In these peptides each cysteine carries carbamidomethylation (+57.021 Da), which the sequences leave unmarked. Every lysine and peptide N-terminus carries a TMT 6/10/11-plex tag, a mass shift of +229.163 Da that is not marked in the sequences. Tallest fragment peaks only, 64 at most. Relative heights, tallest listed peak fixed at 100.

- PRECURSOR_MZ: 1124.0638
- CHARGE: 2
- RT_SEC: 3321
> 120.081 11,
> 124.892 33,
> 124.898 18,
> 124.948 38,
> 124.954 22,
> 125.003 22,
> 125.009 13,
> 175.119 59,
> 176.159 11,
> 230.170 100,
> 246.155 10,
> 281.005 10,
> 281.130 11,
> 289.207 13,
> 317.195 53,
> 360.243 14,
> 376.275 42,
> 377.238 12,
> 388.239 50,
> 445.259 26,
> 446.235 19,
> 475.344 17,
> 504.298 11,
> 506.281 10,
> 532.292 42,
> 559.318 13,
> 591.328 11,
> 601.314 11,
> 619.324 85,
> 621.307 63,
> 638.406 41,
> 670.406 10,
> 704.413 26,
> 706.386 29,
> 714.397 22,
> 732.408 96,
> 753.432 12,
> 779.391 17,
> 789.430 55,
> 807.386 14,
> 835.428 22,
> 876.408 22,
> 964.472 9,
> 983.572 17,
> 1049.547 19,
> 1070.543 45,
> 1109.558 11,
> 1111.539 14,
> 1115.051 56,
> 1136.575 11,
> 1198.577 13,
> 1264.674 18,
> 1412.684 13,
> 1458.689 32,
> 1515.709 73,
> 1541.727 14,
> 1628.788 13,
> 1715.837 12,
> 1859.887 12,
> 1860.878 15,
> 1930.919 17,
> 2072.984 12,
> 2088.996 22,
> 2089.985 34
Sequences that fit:
  SAGSSIGPYSFEEFIEAAR (99%)
Modified residues: only the fixed ones | Calculated mass: 2246.1058 Da | Error: +3.2 ppm | Intensity explained: 65% | Stretches of unproven order: S1-A2, P8-Y9
Peak labels:
ion	m/z
imm(F)	120.081
y1	175.119
intact tag	230.170
y2	246.155
a1	289.207
y3	317.195
a2	360.243
b2	388.239
b3	445.259
y4	446.235
a4	504.298
b4	532.292
y5	559.318
a5	591.328
b5-H2O	601.314
b5	619.324
a6	704.413
y6	706.386
b6-H2O	714.397
b6	732.408
b7	789.430
y7	835.428
y8	964.472
b9	1049.547
y9	1111.539
precursor-H2O^2	1115.051
b10	1136.575
y10	1198.577
b12	1412.684
y12	1458.689
y13	1515.709
b13	1541.727
y14	1628.788
y15	1715.837
y17	1859.887
y17 iso1	1860.878
b16	1930.919
b18	2072.984

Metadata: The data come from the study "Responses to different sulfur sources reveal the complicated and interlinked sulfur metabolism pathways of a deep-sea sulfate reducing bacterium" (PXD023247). organism=Oceanidesulfovibrio marinus. Experimental condition: run type: fraction series; strain: CS1; material: cells. The protease used was trypsin. Acquisition: HCD on Q Exactive Plus.